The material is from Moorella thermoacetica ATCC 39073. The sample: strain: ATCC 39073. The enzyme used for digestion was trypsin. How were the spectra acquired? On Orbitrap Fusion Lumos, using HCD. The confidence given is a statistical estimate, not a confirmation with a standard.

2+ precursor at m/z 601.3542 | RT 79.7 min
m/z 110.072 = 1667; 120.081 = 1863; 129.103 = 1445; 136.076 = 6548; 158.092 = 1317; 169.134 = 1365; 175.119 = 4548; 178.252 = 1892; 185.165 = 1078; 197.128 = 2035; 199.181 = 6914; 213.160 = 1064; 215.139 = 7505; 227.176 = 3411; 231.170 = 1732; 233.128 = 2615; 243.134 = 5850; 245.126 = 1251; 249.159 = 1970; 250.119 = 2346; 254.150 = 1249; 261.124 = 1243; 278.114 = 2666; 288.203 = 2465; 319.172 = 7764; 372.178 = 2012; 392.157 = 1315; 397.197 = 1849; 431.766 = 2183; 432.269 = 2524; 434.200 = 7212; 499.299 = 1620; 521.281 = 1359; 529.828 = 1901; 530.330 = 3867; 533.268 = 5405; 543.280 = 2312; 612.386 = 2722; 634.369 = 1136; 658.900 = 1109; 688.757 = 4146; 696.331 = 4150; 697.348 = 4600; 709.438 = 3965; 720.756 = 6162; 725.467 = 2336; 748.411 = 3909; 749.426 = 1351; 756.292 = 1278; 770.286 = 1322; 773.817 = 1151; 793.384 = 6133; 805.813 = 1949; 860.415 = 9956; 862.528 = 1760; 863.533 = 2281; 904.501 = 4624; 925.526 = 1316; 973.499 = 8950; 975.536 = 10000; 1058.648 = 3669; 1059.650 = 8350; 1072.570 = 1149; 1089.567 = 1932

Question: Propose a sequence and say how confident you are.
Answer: {"LLAGVNLQAFR": "almost certain"}

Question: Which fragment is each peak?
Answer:
y9: 975.536
a2: 199.181
y8: 904.501
y1: 175.119
y6: 748.411
b2: 227.176
imm. F: 120.081
y4: 521.281
y1-NH3: 158.092
y5: 634.369
Likely interfering peptide: LEELTGVPVHLIAVGPR/3 at m/z 600.68, with b2 243.134, b3 372.178, y5 499.299, y6 612.386, y7 725.467, y8 862.528, y10 1058.648